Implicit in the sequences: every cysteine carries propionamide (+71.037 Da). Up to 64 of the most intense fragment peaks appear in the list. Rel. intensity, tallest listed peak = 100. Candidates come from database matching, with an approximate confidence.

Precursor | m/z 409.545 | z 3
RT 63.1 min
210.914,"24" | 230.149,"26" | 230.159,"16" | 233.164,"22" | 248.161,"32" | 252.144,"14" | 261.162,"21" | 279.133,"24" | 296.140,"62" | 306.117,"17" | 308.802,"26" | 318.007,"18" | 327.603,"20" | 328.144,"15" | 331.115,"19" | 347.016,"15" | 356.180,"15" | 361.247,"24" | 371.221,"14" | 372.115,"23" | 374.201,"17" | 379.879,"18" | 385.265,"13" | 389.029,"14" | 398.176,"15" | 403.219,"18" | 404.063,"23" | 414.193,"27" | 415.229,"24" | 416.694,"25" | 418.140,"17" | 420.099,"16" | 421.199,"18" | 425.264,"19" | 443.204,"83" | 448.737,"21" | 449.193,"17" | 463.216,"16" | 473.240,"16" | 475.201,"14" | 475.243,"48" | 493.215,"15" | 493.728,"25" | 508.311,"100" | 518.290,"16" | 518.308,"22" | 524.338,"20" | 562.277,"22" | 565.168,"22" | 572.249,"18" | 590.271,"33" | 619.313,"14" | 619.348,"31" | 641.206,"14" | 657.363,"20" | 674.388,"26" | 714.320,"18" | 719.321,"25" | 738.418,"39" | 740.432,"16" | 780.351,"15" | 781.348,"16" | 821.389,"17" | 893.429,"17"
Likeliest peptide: SAHFFEFLTK, 99%
Molecular formula: C60H83N13O15 | Calculated mass: 1225.6132 Da | Neutral mass: 1225.613 Da | Stretches of unproven order: S1-H3, T9-K10
Interpreted peaks:
508.31	y4
443.20	b4
296.14	b3
590.27	b5
248.16	y2
619.35	y5-H2O
230.15	y2-H2O
719.32	b6
361.25	y3
562.28	a5

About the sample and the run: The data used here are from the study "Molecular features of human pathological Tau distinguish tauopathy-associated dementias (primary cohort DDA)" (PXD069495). The biological source of the sample is Homo sapiens. Sample conditions: material: cerebral cortex; clinical group: Alzheimer disease; extract: sarkosyl-insoluble fraction. Proteins were cut into peptides with trypsin. The instrument was timsTOF Pro.